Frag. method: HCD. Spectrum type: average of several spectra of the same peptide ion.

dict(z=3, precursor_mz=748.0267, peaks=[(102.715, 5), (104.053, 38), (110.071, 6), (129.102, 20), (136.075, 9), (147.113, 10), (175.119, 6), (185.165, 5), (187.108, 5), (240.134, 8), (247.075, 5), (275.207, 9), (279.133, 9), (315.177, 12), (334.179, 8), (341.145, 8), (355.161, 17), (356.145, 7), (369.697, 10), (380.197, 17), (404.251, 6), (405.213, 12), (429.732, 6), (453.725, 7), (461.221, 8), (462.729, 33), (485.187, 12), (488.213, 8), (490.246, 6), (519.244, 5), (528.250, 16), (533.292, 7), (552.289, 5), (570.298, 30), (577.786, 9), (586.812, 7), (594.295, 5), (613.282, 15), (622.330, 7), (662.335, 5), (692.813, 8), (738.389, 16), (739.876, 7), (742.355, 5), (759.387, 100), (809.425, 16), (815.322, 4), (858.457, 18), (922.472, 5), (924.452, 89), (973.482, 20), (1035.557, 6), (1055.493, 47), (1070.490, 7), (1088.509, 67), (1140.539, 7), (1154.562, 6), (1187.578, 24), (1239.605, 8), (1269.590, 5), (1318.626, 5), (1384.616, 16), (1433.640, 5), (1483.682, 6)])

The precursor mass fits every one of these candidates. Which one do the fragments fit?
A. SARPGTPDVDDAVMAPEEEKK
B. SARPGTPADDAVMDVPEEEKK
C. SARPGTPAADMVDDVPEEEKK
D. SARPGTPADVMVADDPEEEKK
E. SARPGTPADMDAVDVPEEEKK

Candidate C.

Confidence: 0.99
Peak annotations:
y1: 147.113
y2: 275.207
y3: 404.251
y4: 533.292
y5: 662.335
y6: 759.387
y6 2+: 380.197
y7: 858.457
y7 2+: 429.732
y8: 973.482
y9: 1088.509
y10: 1187.578
y10 2+: 594.295
y11: 1318.626
y12: 1433.640
b3: 315.177
b6: 570.298
b7 2+: 334.179
b8: 738.389
b8 2+: 369.697
b9: 809.425
b9 2+: 405.213
b10: 924.452
b10 2+: 462.729
b11: 1055.493
b11 2+: 528.250
b12: 1154.562
b12 2+: 577.786
b13: 1269.590
b14: 1384.616
b14 2+: 692.813
b15: 1483.682
y1-H2O: 129.102
y9-H2O: 1070.490
b6-H2O: 552.289
b10-H2O 2+: 453.725
b11-H2O 2+: 519.244
internal-PAA: 240.134
internal-DM: 247.075
internal-PAAD: 355.161
internal-PEE: 356.145
internal-PEEE: 485.187
internal-PEEEK: 613.282
M immonium: 104.053